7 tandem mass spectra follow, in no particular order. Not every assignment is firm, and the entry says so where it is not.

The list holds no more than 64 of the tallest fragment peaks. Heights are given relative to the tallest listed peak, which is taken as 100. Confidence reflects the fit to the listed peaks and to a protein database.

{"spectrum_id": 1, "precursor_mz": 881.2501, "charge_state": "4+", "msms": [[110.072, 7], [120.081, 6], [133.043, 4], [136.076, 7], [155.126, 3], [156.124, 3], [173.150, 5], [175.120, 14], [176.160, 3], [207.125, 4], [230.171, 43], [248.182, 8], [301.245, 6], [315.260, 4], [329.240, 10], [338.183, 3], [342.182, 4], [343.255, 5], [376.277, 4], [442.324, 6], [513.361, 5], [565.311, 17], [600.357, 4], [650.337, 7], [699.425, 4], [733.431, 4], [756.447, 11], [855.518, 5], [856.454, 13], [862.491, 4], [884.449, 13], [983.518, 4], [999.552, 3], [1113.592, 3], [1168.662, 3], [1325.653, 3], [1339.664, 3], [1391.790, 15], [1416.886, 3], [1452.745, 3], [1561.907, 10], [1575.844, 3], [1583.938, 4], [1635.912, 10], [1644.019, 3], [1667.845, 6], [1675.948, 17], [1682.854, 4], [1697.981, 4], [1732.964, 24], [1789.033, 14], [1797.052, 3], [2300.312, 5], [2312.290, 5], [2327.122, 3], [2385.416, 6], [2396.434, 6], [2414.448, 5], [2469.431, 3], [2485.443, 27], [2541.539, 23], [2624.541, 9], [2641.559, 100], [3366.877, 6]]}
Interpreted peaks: 175.120 y(1) +R, 565.311 y(5), 1391.790 y(11), 1635.912 y(13) +PF, 1732.964 y(14) +P, 329.240 b(1) +(tmt)-V, 442.324 b(2) +L, 513.361 b(3) +A, 756.447 b(5) +QD, 855.518 b(6) +V, 1561.907 b(10), 1675.948 b(11) +N, 1789.033 b(12) +L, 301.245 a(1), 342.182 internal-PPF, 120.081 Imm-F, 136.076 Imm-Y, 230.171 tag ion
Sequence: (tmt)-VLAQDVYAK(tmt)DNLPPFPASVK(tmt)DGYAVR selected as M+1 [0.90]
Chemical formula: C154[13C]12H261N36[15N]3O44
Stretches of unproven order: Q4-D5, Y7-D10, P14-F15, P16-D21, G22-V25

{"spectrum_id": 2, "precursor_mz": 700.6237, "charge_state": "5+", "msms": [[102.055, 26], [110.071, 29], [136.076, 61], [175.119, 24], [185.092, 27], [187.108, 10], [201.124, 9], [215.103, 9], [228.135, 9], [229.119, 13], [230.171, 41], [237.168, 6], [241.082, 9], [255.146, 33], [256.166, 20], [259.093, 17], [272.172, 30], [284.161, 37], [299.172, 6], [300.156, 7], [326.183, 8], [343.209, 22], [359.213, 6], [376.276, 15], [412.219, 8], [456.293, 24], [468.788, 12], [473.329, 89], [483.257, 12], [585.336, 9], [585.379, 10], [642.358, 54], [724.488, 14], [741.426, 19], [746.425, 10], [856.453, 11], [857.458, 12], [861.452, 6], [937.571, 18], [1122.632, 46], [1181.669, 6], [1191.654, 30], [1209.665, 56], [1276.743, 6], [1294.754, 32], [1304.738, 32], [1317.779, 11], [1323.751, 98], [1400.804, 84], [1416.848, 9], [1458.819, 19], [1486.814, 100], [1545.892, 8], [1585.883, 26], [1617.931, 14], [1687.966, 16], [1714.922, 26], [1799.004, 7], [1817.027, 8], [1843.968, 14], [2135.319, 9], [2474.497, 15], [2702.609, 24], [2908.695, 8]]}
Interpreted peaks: 376.276 y(1) +K(tmt), 473.329 y(2) +P, 237.168 y(2) 2+, 2135.319 b(14), 2474.497 b(17) +PIE, 2702.609 b(19) +VE, 2908.695 b(21)-H2O, 102.055 Imm-E, 110.071 Imm-H, 230.171 tag ion
Sequence: (tmt)-AIEALSGK(tmt)IELHGK(tmt)PIEVEHSVPK(tmt) selected as M+1 [0.35]; else other [0.65]

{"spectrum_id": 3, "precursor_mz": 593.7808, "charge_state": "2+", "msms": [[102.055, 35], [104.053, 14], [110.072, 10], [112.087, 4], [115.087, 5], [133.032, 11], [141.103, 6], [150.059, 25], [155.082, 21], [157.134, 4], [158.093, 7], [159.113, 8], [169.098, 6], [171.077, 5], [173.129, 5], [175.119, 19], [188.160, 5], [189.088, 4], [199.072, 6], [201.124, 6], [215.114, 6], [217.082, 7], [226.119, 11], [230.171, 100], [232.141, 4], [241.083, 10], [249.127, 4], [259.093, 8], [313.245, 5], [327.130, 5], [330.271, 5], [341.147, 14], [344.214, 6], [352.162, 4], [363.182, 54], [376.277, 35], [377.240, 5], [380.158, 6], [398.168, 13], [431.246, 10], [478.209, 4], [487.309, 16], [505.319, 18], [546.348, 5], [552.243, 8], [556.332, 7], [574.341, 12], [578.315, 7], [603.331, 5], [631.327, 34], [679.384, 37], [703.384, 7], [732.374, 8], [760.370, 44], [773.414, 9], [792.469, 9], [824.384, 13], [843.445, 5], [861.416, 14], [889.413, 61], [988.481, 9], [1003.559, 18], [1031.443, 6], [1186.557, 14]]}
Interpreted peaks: 175.119 y(1) +R, 232.141 y(2) +G, 363.182 y(3) +M, 478.209 y(4) +N(deam), 377.240 b(1) +(tmt)-F, 578.315 b(4) +GSG, 824.384 b(6) +MN(deam), 158.093 y(1)-NH3, 215.114 y(2)-NH3, 1186.557 precursor, 104.053 Imm-M, 112.087 Imm-R-NH3, 230.171 tag ion
Sequence: (tmt)-FGSGMN(deam)MGR [0.99]
Chemical formula: C46[13C]4H80N13[15N]O15S2
Stretches of unproven order: G2-G4

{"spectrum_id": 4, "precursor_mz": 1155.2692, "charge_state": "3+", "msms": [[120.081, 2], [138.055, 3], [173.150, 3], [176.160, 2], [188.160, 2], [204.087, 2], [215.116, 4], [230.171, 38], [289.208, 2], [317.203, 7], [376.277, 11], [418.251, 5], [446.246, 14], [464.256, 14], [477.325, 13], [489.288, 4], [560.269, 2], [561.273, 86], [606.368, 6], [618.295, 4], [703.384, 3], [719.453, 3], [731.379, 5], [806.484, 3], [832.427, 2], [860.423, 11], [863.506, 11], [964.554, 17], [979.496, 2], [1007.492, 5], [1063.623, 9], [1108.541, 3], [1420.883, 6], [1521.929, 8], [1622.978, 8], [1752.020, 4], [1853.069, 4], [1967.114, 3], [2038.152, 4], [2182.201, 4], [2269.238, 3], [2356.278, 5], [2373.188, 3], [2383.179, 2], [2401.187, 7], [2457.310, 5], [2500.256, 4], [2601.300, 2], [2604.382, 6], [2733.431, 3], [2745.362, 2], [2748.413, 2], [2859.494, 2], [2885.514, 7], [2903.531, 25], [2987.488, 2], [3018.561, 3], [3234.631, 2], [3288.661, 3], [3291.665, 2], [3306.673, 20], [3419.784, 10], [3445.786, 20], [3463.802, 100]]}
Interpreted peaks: 376.277 y(1) +K(tmt), 477.325 y(2) +T, 606.368 y(3) +E, 719.453 y(4) +L, 806.484 y(5) +S, 863.506 y(6) +G, 964.554 y(7) +T, 1063.623 y(8) +V, 1420.883 y(9) +K(tmt), 1521.929 y(10) +T, 1622.978 y(11) +T, 1752.020 y(12) +E, 1853.069 y(13) +T, 1967.114 y(14) +N, 2038.152 y(15) +A, 2182.201 y(17) +GS, 2269.238 y(18) +S, 2356.278 y(19) +S, 2457.310 y(20) +T, 2604.382 y(21) +F, 2733.431 y(22) +E, 2903.531 y(24) +GL, 3018.561 y(25) +N(deam), 317.203 b(1) +(tmt)-S, 446.246 b(2) +E, 561.273 b(3) +N(deam), 618.295 b(4) +G, 731.379 b(5) +L, 860.423 b(6) +E, 1007.492 b(7) +F, 1108.541 b(8) +T, 2401.187 b(19), 2500.256 b(20) +V, 2601.300 b(21) +T, 2745.362 b(23) +GS, 2987.488 b(25) +LE, 2885.514 y(24)-H2O, 2383.179 b(19)-H2O, 289.208 a(1), 418.251 a(2), 703.384 a(5), 832.427 a(6), 979.496 a(7), 2373.188 a(19), 3463.802 precursor, 120.081 Imm-F, 230.171 tag ion
Sequence: (tmt)-SEN(deam)GLEFTSSGSANTETTK(tmt)VTGSLETK(tmt) [0.99]
Chemical formula: C138[13C]12H246N33[15N]3O56
Stretches of unproven order: G11-S12

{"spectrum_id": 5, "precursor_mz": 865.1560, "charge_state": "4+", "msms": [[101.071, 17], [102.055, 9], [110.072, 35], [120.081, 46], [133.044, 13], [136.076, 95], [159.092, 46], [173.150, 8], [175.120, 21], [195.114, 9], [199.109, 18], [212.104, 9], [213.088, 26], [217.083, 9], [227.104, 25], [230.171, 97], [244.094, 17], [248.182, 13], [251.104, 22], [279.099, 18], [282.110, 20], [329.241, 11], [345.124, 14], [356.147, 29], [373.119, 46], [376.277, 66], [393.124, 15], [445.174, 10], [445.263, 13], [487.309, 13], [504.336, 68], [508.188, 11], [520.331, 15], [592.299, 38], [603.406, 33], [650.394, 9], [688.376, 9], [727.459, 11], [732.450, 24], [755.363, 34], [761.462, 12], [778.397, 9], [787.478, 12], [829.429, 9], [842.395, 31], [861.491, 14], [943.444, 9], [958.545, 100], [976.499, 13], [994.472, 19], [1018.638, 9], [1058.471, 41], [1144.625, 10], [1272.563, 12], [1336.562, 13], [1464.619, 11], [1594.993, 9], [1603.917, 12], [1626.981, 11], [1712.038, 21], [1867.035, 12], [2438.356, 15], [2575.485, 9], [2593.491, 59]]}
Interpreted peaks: 376.277 y(1) +K(tmt), 504.336 y(2) +Q, 603.406 y(3) +V, 732.450 y(4) +E, 861.491 y(5) +E, 958.545 y(6) +P, 1144.625 y(7) +W, 445.263 b(2) +(tmt)-SQ, 592.299 b(3) +M(ox), 755.363 b(4) +Y, 842.395 b(5) +S, 943.444 b(6) +T, 1058.471 b(7) +D, 1336.562 b(9) +YD, 1464.619 b(10) +Q, 487.309 y(2)-NH3, 778.397 b(5)-CH4SO, 994.472 b(7)-CH4SO, 1272.563 b(9)-CH4SO, 199.109 internal-PE-CO, 213.088 internal-PD, 217.083 internal-TD, 227.104 internal-PE, 244.094 internal-DQ, 251.104 internal-YS, 279.099 internal-DY, 356.147 internal-PEE, 373.119 internal-PDC(cam), 101.071 Imm-Q, 102.055 Imm-E, 133.044 Imm-C(cam), 136.076 Imm-Y, 159.092 Imm-W, 230.171 tag ion
Sequence: (tmt)-SQM(ox)YSTDYDQILPDC(cam)YSWPEEVQK(tmt) selected as M+1 [0.99]
Chemical formula: C147[13C]8H228N32[15N]2O51S2
Stretches of unproven order: S1-Q2, Y8-D9, I11-S17

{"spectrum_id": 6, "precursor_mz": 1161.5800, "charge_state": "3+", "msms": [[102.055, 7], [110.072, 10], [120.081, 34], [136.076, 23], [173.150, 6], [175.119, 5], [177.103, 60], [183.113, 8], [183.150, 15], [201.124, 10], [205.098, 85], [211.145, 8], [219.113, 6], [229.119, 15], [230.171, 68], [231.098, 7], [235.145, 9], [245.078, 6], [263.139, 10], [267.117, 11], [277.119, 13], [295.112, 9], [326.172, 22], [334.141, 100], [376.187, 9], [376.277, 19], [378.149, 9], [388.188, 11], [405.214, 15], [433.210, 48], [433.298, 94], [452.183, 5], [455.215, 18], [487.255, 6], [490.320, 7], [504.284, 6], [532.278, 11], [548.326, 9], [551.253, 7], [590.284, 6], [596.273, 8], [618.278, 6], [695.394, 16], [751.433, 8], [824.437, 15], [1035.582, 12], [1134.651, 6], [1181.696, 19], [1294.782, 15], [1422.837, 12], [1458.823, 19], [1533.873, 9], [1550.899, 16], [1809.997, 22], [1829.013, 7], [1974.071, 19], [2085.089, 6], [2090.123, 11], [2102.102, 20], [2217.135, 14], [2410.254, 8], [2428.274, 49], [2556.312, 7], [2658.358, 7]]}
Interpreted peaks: 376.277 y(1) +K(tmt), 433.298 y(2) +G, 548.326 y(3) +D, 695.394 y(4) +F, 824.437 y(5) +E, 1181.696 y(6) +K(tmt), 1294.782 y(7) +L, 1422.837 y(8) +Q, 1550.899 y(9) +Q, 1809.997 y(11) +C(cam)V, 2102.102 y(13) +EY, 2217.135 y(14) +D, 2556.312 y(17) +EPI, 205.098 b(2) +GF, 334.141 b(3) +E, 433.210 b(4) +V, 532.278 b(5) +V, 1533.873 y(9)-NH3, 2085.089 y(13)-NH3, 2410.254 y(16)-NH3, 177.103 a(2), 405.214 a(4), 504.284 a(5), 183.150 internal-PI-CO, 201.124 internal-EV-CO, 211.145 internal-PI, 229.119 internal-EV, 231.098 internal-TE, 235.145 internal-VY-CO, 245.078 internal-DE, 263.139 internal-VY, 267.117 internal-YM-CO, 277.119 internal-FE, 295.112 internal-YM, 326.172 internal-PID, 376.187 internal-FEV, 455.215 internal-EPID, 618.278 internal-PIDEY, 102.055 Imm-E, 120.081 Imm-F, 136.076 Imm-Y, 230.171 tag ion
Sequence: GFEVVYMTEPIDEYC(cam)VQQLK(tmt)EFDGK(tmt) [0.99]
Chemical formula: C152[13C]8H242N32[15N]2O48S2
Stretches of unproven order: G1-F2, Y6-T8, E9-I11, E13-Y14, C15-V16

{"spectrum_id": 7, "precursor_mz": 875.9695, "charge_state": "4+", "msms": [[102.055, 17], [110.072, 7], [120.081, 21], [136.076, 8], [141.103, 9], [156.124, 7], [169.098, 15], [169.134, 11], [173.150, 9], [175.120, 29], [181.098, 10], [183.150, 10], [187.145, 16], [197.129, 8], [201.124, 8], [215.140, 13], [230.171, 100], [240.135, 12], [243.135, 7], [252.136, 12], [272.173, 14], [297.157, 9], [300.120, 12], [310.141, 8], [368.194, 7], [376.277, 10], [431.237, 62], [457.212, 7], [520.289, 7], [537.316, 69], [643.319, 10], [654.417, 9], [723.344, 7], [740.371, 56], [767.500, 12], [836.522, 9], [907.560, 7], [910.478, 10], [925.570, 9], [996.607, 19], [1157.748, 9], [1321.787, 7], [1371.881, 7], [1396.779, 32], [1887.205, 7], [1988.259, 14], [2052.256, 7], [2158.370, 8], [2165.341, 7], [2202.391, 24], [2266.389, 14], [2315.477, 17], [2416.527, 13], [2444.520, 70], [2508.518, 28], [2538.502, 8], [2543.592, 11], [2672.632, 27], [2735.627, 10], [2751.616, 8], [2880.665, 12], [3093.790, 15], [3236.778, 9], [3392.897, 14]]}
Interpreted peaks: 175.120 y(1) +R, 272.173 y(2) +P, 537.316 y(5) +PPA, 654.417 b(5), 767.500 b(6) +L, 925.570 b(8) +SA, 996.607 b(9) +A, 520.289 y(5)-NH3, 836.522 b(7)-H2O, 907.560 b(8)-H2O, 240.135 internal-PAA, 297.157 internal-PAAG, 368.194 internal-PAAGA, 457.212 internal-PLMD, 120.081 Imm-F, 230.171 tag ion
Sequence: (tmt)-KPAAGLSAAPVPTAPAAGAPLMDFGNDFVPPAPR [0.50]; else K(tmt)PAAGLSAAPVPTAPAAGAPLMDFGNDFVPPAPR [0.10]; else other [0.40]

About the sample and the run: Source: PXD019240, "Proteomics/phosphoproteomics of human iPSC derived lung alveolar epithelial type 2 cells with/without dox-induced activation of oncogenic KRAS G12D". Species of origin: Homo sapiens. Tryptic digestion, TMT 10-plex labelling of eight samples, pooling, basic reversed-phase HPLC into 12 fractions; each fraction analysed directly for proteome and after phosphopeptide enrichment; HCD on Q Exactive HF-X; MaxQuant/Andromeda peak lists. Enzyme used for proteolysis: trypsin. The instrument was Q Exactive HF-X. The software merged each recognised isotope cluster into one peak at charge 1.